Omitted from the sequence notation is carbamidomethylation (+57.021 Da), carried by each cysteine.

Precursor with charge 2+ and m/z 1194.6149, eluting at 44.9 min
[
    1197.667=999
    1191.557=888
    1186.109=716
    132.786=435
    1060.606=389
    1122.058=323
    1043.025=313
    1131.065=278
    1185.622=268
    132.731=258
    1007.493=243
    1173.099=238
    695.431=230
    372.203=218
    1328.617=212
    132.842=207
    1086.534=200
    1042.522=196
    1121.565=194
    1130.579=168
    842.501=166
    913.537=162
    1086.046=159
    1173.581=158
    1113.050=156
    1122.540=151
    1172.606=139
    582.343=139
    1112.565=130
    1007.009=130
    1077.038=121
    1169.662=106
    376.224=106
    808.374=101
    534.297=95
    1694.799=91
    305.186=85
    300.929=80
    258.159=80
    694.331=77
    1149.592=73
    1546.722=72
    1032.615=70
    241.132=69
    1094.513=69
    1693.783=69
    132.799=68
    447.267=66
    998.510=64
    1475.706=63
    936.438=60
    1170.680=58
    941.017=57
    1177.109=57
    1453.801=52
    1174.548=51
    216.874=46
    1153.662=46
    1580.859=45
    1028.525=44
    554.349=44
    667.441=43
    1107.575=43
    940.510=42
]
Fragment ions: 305.186 (y3), 376.224 (y4), 447.267 (y5), 534.297 (y6), 694.331 (y7), 808.374 (y8), 936.438 (y9), 1094.513 (y11), 1191.557 (y12), 1328.617 (y13), 1475.706 (y14), 1546.722 (y15), 1693.783 (y16), 258.159 (b2), 372.203 (b3), 582.343 (b5), 695.431 (b6), 842.501 (b7), 913.537 (b8), 1060.606 (b9), 1197.667 (b10), 1580.859 (b14), 1007.009 (b18++), 1042.522 (b19++), 1086.046 (b20++), 1121.565 (b21++), 1174.548 (y12-NH3), 241.132 (b2-NH3), 1077.038 (b20-H2O++), 1112.565 (b21-H2O++), 1113.050 (b21-NH3++), 554.349 (a5), 1032.615 (a9), 1185.622 (precursor-H2O++), 1186.109 (precursor-NH3++), 1043.025 (b19++ isotope), 1122.058 (b21++ isotope), 1694.799 (y16 isotope)
Candidate sequences:
1. TRNPIIFAFHPSAQNCSAASAK, 0.99
Modifications: only the fixed ones
Molecular formula: C104H162N32O31S
Monoisotopic mass: 2387.1804 Da
Precursor error: +14.6 ppm
Matched intensity: 69%
Backbone bonds with an ion: 18 of 21
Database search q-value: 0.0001
Protein: Aldehyde-alcohol dehydrogenase (adhE, A0AAW9JXB7)
Taxon: Carnobacterium maltaromaticum
Neutral mass: 2387.215 Da
Order not shown by the fragments: T1-R2, P4-I5, S12-A13

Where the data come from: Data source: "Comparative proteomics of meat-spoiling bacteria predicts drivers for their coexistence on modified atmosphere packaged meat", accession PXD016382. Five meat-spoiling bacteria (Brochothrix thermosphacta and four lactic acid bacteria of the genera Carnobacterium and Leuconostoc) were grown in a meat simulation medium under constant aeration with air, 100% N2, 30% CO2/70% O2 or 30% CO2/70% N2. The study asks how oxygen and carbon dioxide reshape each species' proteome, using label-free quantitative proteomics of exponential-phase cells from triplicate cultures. Recorded for this sample: material: bacterial cells; medium: meat simulation medium; time: exponential growth phase. Proteolytic enzyme: trypsin. Spectra from Q Exactive HF-X, fragmentation method HCD.